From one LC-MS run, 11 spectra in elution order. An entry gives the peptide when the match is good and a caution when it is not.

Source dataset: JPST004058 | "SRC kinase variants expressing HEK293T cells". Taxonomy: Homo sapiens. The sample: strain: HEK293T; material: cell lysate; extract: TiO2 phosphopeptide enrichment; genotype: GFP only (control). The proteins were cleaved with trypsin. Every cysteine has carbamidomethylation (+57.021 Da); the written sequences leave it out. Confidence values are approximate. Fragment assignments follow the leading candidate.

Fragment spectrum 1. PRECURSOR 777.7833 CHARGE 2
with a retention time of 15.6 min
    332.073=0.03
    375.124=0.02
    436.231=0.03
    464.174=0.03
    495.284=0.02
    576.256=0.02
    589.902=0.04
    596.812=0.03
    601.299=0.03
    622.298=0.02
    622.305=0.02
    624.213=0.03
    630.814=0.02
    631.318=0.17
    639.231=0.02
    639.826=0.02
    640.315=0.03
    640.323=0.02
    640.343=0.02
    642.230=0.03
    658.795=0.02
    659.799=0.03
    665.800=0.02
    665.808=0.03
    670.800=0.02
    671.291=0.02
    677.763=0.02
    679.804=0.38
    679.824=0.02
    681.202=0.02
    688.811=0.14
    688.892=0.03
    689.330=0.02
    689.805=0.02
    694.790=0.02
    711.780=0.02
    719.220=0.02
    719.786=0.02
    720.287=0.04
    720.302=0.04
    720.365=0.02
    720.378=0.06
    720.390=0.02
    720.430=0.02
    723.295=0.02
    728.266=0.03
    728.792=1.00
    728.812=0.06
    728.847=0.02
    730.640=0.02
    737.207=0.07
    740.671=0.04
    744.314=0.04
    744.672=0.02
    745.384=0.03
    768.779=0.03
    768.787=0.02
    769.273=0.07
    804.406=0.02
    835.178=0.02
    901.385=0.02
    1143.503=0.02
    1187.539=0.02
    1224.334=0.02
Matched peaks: none
Ranking: no confident match
Neutral mass: 1553.552 Da

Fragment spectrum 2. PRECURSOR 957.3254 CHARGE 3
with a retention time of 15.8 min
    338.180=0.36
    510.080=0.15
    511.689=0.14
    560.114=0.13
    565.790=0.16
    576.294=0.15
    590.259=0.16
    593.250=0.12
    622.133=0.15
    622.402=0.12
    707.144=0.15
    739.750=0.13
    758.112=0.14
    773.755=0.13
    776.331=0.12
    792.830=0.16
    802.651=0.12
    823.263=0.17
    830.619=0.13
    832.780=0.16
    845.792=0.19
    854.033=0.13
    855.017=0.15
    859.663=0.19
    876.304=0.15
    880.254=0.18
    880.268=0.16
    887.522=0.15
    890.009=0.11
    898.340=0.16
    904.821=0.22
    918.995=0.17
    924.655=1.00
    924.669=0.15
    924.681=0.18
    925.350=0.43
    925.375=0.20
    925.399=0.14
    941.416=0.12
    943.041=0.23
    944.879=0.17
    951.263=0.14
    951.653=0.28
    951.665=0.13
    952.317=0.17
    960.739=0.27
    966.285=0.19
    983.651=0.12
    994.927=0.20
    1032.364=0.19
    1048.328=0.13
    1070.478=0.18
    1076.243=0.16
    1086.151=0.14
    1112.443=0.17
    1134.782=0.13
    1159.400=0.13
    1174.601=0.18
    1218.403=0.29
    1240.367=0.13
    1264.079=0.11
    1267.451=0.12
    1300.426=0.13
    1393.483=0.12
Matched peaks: 338.18 [y(2)], 511.69 [b(8)-H3PO4(2+)], 590.26 [y(4)], 773.76 [b(12)-H3PO4(2+)], 776.33 [y(6)], 880.25 [b(13)(2+)], 924.67 [precursor-H3PO4(3+)], 951.65 [precursor-NH3(3+)], 966.29 [b(15)(2+)], 1032.36 [y(17)-H3PO4(2+)], 1159.40 [y(18)(2+)], 1300.43 [y(20)(2+)], 1393.48 [y(11)]
Ranking:
- RNS(ph)DRS(ph)EDGYHS(ph)DGDYGEHDYR | medium, 70%
- RNS(ph)DRSEDGY(ph)HS(ph)DGDYGEHDYR | very low, 15%
- RNSDRS(ph)EDGY(ph)HS(ph)DGDYGEHDYR | very low, 5%
- RNS(ph)DRS(ph)EDGY(ph)HSDGDYGEHDYR | very low, 5%
Protein's organism: Homo sapiens
Neutral mass: 2868.954 Da

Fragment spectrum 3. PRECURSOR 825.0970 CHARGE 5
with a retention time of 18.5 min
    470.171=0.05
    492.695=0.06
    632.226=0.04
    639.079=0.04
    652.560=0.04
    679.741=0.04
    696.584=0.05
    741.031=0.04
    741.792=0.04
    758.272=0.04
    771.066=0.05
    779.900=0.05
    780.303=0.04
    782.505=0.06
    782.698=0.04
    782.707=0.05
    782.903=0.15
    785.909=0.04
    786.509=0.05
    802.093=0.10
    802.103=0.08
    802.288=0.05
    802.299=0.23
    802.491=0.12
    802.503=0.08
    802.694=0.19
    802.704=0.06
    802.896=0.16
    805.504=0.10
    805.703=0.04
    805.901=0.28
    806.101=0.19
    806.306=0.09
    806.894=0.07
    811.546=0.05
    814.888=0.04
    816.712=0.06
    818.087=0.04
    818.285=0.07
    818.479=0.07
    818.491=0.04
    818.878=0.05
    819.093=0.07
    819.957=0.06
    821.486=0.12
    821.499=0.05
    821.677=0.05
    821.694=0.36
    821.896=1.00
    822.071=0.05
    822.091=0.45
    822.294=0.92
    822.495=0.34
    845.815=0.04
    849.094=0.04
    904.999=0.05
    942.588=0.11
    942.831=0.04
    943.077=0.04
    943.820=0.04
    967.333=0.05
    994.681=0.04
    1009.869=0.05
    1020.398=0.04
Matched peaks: none
Ranking: unknown
Neutral mass: 4120.449 Da

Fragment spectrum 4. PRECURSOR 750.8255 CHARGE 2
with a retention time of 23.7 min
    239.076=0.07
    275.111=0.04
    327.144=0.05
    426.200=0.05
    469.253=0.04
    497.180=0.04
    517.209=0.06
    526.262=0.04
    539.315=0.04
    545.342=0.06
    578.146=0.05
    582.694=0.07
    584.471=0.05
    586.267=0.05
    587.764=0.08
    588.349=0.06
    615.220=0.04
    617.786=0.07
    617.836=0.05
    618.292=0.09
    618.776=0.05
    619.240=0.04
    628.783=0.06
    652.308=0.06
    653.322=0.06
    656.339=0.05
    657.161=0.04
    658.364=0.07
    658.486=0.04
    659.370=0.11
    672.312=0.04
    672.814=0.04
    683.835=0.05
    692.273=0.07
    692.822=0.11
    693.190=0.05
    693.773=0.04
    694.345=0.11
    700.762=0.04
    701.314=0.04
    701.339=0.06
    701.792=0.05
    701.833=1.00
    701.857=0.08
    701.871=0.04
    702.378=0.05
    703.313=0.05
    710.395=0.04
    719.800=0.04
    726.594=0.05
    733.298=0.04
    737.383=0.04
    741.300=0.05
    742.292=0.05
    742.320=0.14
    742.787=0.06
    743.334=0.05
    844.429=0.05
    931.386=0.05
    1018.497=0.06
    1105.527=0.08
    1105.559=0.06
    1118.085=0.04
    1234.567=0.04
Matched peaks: 239.08 [a(2)], 617.79 [y(12)(2+)], 618.29 [y(12)(2+) M+1], 628.78 [b(13)-H3PO4(2+)], 658.36 [y(6)], 701.83 [precursor-H3PO4(2+)], 844.43 [y(8)], 1018.50 [y(10)], 1105.53 [y(11)], 1234.57 [y(12)]
Ranking:
- S(ph)VESSSGEAFHVGK | medium, 80%
Neutral mass: 1499.636 Da

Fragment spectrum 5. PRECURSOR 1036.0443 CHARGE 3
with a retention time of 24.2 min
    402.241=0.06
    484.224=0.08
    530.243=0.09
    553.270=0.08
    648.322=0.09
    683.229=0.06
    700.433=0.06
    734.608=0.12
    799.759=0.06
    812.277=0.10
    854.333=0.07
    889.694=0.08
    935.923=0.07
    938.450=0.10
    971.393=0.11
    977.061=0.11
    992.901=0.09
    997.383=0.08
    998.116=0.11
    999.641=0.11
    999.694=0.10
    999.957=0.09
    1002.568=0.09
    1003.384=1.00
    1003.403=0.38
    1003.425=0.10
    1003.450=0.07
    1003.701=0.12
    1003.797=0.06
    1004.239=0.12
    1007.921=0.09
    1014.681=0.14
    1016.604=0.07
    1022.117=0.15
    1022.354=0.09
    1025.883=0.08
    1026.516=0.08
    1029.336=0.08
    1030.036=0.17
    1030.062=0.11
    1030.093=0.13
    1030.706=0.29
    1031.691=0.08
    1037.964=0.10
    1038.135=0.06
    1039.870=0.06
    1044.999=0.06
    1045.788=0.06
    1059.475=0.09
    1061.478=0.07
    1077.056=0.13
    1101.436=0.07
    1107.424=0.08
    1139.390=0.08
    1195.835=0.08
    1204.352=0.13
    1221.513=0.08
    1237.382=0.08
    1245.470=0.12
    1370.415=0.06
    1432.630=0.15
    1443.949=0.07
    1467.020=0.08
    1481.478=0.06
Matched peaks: none
Ranking: unidentified
Neutral mass: 3105.111 Da

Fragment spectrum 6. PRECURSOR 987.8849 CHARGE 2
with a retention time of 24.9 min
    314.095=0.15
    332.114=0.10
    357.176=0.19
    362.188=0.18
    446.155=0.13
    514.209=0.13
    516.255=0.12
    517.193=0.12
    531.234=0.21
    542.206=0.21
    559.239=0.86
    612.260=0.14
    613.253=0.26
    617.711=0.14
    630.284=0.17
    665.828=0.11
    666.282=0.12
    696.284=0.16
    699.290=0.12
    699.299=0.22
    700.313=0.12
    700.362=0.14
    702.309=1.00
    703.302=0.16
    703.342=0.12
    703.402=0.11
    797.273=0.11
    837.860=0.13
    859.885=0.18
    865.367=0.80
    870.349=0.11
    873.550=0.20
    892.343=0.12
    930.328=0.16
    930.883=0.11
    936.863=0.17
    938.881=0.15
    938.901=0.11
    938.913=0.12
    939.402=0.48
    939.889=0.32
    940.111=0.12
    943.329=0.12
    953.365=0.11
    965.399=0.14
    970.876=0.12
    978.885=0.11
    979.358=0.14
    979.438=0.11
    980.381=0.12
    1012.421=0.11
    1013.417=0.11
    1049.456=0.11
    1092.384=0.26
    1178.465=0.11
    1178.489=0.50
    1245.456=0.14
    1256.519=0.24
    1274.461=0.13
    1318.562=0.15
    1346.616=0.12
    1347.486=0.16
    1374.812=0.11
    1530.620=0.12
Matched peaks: 314.10 [b(3)-H2O], 332.11 [b(3)], 446.16 [b(4)], 542.21 [b(5)-NH3], 559.24 [b(5)], 612.26 [b(6)-H2O], 613.25 [b(6)-NH3], 630.28 [b(6)], 699.29 [b(7)-H2O], 702.31 [y(6)], 837.86 [y(15)-H3PO4(2+)], 865.37 [y(7)], 938.90 [precursor-H3PO4(2+)], 978.89 [precursor-H2O(2+)], 979.36 [precursor-NH3(2+)], 1012.42 [b(10)-H3PO4], 1013.42 [b(10)-H3PO4 M+1], 1092.38 [b(10)-H2O], 1318.56 [y(12)-H3PO4]
Ranking:
- DSENLASPS(ph)EYPEN(deam)GER | low, 60%
Neutral mass: 1973.755 Da

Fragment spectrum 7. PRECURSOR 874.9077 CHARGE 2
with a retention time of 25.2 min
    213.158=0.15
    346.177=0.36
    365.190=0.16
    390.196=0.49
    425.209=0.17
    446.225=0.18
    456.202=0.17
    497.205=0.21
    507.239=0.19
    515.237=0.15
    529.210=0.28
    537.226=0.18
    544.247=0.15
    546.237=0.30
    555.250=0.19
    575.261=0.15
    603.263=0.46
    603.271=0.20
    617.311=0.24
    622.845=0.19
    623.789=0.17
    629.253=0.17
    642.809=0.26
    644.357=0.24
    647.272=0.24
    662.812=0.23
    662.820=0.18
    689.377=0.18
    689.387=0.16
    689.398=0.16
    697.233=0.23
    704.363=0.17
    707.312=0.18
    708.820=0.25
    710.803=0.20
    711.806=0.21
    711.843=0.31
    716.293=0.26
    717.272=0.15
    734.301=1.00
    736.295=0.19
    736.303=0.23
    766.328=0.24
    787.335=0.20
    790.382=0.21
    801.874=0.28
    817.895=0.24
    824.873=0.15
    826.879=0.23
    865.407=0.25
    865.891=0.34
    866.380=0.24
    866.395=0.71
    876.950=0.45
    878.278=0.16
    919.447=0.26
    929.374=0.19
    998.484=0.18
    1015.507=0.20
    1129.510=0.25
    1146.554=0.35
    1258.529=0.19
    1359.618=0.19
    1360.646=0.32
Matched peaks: 390.20 [y(3)], 456.20 [b(4)-H2O], 603.26 [b(5)], 689.39 [y(6)], 716.29 [b(6)-H2O], 717.27 [b(6)-NH3], 734.30 [b(6)], 736.30 [b(13)-NH3(2+)], 865.89 [precursor-H2O(2+)], 866.40 [precursor-NH3(2+)], 998.48 [y(9)-NH3], 1015.51 [y(9)], 1129.51 [y(10)-NH3], 1146.55 [y(10)], 1359.62 [b(12)]
Ranking:
- DKTEEMPNDSVLENK | very low, 35%
Neutral mass: 1747.801 Da

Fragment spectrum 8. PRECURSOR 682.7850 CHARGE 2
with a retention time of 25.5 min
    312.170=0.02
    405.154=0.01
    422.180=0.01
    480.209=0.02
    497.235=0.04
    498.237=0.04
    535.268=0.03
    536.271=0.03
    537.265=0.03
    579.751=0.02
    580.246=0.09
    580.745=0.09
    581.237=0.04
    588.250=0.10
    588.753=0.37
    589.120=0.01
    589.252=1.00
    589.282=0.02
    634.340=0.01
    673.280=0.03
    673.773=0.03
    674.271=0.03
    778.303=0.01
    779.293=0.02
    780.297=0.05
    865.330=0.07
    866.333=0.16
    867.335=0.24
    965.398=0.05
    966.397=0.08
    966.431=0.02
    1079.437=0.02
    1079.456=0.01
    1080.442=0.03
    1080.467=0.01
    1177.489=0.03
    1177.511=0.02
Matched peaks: 480.21 [b(5)-H2O], 673.28 [precursor-H2O(2+)], 673.77 [precursor-NH3(2+)], 674.27 [precursor-NH3(2+) M+1], 778.30 [b(7)], 865.33 [b(8)], 866.33 [y(7)], 867.34 [y(7) M+1], 965.40 [y(8)], 966.40 [y(8) M+1]
Ranking:
- HSSSVS(ph)LSS(ph)GKK as its M+1 isotope | very low, 30%
- HSSSVS(ph)LS(ph)SGKK as its M+1 isotope | very low, 10%
- HSSSVSLS(ph)S(ph)GKK as its M+1 isotope | very low, 5%
Neutral mass: 1363.555 Da (M+1 peak)

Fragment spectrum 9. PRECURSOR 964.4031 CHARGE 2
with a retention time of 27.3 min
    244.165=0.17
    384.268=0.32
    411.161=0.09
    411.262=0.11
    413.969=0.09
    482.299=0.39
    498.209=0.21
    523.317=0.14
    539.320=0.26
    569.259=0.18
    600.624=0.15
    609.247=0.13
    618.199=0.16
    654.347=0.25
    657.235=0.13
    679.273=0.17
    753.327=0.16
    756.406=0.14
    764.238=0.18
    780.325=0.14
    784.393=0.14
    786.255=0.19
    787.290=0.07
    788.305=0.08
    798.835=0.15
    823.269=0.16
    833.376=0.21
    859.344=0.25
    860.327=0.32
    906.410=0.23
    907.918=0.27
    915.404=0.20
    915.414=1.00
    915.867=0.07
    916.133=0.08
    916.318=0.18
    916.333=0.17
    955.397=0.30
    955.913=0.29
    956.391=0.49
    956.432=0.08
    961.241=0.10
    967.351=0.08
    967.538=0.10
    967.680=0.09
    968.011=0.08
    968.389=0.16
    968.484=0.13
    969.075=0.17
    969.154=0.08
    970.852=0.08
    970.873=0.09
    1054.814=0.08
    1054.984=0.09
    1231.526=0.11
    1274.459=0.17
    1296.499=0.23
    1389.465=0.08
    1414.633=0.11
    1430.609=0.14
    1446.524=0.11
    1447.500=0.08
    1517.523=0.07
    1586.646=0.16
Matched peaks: 244.17 [y(2)], 411.16 [y(3)], 411.26 [b(4)], 482.30 [b(5)], 539.32 [b(6)], 654.35 [b(7)], 859.34 [y(15)(2+)], 915.41 [precursor-H3PO4(2+)], 915.87 [y(16)(2+)], 955.40 [precursor-H2O(2+)], 1274.46 [y(10)], 1389.47 [y(11)], 1430.61 [b(13)], 1446.52 [y(12)], 1517.52 [y(13)], 1586.65 [b(15)-H3PO4]
Ranking:
- PLSLAGDEETECQSS(ph)PK | fairly high, 95%
Mods: phosphorylation on S15
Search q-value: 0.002
Protein's organism: Homo sapiens
Neutral mass: 1926.792 Da

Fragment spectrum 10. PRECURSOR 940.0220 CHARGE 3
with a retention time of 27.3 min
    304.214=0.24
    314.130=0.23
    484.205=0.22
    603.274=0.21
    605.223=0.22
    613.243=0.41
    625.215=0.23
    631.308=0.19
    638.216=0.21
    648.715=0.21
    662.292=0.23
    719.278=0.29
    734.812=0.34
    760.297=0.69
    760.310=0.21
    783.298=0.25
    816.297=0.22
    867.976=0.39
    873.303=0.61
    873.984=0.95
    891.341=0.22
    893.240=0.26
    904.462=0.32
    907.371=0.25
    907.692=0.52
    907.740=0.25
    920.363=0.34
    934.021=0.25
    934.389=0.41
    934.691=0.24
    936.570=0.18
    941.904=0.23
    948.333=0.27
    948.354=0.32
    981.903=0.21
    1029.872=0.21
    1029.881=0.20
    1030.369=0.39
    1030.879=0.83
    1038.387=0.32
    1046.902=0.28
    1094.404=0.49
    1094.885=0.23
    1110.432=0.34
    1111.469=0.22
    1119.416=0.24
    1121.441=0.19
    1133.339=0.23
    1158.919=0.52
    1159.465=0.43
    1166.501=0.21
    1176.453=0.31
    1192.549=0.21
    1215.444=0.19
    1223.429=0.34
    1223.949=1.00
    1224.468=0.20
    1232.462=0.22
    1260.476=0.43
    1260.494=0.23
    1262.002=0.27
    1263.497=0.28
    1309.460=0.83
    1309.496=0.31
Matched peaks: 484.21 [b(5)-H2O], 613.24 [b(6)-H2O], 760.30 [b(7)], 907.37 [precursor-H3PO4(3+)], 934.02 [precursor-H2O(3+)], 948.35 [y(16)(2+)], 1029.88 [y(17)(2+)], 1038.39 [b(9)], 1094.40 [y(18)(2+)], 1121.44 [b(10)-H2O], 1158.92 [y(19)(2+)], 1223.43 [y(20)(2+)], 1224.47 [y(11)-H3PO4], 1260.48 [y(22)-H3PO4(2+)], 1309.46 [y(22)(2+)]
Ranking:
- SIGDEEEYDTDEIDSSSMS(ph)DDDRK | very low, 30%
- SIGDEEEYDTDEIDSSS(ph)MSDDDRK | very low, 25%
- SIGDEEEYDTDEIDS(ph)SSMSDDDRK | very low, 20%
- SIGDEEEYDTDEIDSS(ph)SMSDDDRK | very low, 15%
Protein's organism: Homo sapiens
Neutral mass: 2817.044 Da

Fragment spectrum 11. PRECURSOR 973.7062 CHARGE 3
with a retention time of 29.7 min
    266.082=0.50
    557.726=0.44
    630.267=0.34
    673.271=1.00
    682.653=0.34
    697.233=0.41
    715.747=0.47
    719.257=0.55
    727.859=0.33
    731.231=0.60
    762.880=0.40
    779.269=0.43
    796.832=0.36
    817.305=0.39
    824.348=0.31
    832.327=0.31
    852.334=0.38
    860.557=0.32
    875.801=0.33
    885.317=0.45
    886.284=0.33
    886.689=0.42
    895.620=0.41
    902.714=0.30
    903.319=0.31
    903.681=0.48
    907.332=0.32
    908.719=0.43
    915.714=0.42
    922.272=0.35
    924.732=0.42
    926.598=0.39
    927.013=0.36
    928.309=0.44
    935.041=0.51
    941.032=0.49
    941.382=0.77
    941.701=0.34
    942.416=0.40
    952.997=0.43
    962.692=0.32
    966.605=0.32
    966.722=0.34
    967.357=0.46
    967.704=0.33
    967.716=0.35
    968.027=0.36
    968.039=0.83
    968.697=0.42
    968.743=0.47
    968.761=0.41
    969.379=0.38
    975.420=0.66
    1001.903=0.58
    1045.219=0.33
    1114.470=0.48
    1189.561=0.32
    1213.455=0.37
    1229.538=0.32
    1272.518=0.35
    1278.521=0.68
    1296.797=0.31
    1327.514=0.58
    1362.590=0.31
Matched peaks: none
Ranking: no confident match
Neutral mass: 2918.097 Da